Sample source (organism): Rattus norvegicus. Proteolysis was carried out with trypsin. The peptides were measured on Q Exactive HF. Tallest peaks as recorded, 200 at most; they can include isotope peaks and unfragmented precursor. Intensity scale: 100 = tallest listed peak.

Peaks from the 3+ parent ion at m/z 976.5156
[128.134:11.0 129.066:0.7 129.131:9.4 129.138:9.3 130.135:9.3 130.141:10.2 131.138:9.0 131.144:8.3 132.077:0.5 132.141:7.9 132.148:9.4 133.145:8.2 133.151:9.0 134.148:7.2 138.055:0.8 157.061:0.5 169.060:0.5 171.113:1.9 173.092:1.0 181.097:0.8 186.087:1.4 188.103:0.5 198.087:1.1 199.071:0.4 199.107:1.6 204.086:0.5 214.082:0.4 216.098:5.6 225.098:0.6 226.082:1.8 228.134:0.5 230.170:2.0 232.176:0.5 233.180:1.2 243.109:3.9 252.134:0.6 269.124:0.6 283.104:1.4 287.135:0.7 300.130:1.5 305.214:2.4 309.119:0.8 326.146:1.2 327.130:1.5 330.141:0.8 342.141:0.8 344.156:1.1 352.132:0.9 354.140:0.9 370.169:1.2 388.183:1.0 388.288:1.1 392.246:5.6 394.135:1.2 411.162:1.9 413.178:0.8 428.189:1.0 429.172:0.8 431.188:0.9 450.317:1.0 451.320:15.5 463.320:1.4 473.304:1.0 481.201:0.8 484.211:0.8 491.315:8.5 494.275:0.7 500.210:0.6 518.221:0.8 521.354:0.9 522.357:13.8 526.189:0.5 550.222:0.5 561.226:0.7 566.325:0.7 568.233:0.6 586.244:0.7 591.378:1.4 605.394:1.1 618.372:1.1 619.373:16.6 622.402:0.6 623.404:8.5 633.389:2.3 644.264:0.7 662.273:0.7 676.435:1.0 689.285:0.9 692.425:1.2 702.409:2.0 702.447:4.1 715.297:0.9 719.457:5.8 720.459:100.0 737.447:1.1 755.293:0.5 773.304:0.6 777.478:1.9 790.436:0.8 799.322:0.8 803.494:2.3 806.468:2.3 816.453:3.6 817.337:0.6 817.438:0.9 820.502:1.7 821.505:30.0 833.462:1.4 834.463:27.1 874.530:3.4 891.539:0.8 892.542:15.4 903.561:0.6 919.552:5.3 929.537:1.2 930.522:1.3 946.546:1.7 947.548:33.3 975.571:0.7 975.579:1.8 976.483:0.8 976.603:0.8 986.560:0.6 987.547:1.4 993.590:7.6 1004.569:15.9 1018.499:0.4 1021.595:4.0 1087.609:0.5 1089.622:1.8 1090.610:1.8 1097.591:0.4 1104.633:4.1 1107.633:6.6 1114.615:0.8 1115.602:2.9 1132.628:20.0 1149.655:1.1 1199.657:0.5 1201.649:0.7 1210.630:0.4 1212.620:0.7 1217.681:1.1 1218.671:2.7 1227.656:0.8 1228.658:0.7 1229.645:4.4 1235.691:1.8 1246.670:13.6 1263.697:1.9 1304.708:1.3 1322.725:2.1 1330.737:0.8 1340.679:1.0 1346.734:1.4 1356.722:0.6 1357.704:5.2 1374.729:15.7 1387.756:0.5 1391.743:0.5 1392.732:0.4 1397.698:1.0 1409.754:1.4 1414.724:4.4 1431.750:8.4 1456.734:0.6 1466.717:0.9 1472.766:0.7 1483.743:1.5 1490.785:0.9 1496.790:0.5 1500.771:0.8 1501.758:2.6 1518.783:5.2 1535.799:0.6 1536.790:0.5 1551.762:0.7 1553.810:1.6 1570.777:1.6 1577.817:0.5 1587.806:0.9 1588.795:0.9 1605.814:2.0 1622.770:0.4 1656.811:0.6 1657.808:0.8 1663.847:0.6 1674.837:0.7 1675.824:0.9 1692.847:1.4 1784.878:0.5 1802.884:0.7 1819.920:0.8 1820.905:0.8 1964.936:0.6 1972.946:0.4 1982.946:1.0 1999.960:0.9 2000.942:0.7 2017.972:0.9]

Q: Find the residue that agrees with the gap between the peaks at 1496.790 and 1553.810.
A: Here the gap is 57.020, a match for glycine (G) with its residue mass of 57.021.

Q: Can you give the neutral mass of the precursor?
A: M = (m/z − 1.00728) × 3 = 2926.525 Da.

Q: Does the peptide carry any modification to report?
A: Yes, list a TMTpro tag on the N-terminus and a TMTpro tag on K23.

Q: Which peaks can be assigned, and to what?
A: y1 +K[TMTpro] (451.32) | y2 +A (522.36) | y3 +T (623.40) | y4 +P (720.46) | y5 +T (821.51) | y6 +A (892.54) | y7 +T (993.59) | y8 +N (1107.63) | y9 +Q (1235.69) | y10 +S (1322.73) | y11 +S (1409.75) | y12 +S (1496.79) | y13 +G (1553.81) | b1 +[TMTpro]-S (392.25) | b2 +V (491.32) | b3 +Q (619.37) | b5 +TN (834.46) | b6 +L (947.55) | b7 +G (1004.57) | b8 +Q (1132.63) | b9 +N (1246.67) | b10 +Q (1374.73) | b11 +G (1431.75) | b12 +S (1518.78) | b13 +S (1605.81) | b14 +S (1692.85) | y3-H2O (605.39) | y4-H2O (702.45) | y5-H2O (803.49) | y6-H2O (874.53) | y8-H2O (1089.62) | y8-NH3 (1090.61) | y9-H2O (1217.68) | y9-NH3 (1218.67) | y10-H2O (1304.71) | y11-H2O (1391.74) | y13-H2O (1535.80) | y14-H2O (1663.85) | b2-H2O (473.30) | b4-H2O (702.41) | b5-H2O (816.45) | b5-NH3 (817.44) | b6-H2O (929.54) | b6-NH3 (930.52) | b7-H2O (986.56) | b7-NH3 (987.55) | b8-H2O (1114.62) | b8-NH3 (1115.60) | b9-NH3 (1229.65) | b10-H2O (1356.72) | b10-NH3 (1357.70) | b11-NH3 (1414.72) | b12-H2O (1500.77) | b12-NH3 (1501.76) | b13-H2O (1587.81) | b14-H2O (1674.84) | b14-NH3 (1675.82) | b15-H2O (1802.88) | b17-H2O (2017.97) | a2 (463.32) | a3 (591.38) | a5 (806.47) | a6 (919.55) | a8 (1104.63) | a10 (1346.73) | a12 (1490.79) | a13 (1577.82) | internal-LG (171.11) | internal-TA (173.09) | internal-TP-H2O (181.10) | internal-GQ (186.09) | internal-TN-CO (188.10) | internal-TN-H2O (198.09) | internal-TP (199.11) | internal-TN (216.10) | internal-VQ (228.13) | internal-QN (243.11) | internal-NTA-H2O (269.12) | internal-NTA (287.14) | internal-GQN (300.13) | internal-QTN-H2O (326.15) | internal-SQN (330.14) | internal-QTN (344.16) | internal-NTAT (388.18) | internal-GQNQ (428.19) | internal-SQNT (431.19) | whole tag (305.21) | reporter (128.13) | reporter (129.13) | reporter (129.14) | reporter (130.14) | reporter (130.14) | reporter (131.14) | reporter (131.14) | reporter (132.14) | reporter (132.15) | reporter (133.15) | reporter (133.15) | reporter (134.15) | y13-H2O isotope (1536.79)

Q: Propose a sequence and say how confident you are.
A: [TMTpro]-SVQTNLGQNQGSSSQNTATPTAK[TMTpro] [very high, 99%]

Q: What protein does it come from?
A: Inverted formin 2 (Inf2, A0ABK0LVR6), residues 384 to 406.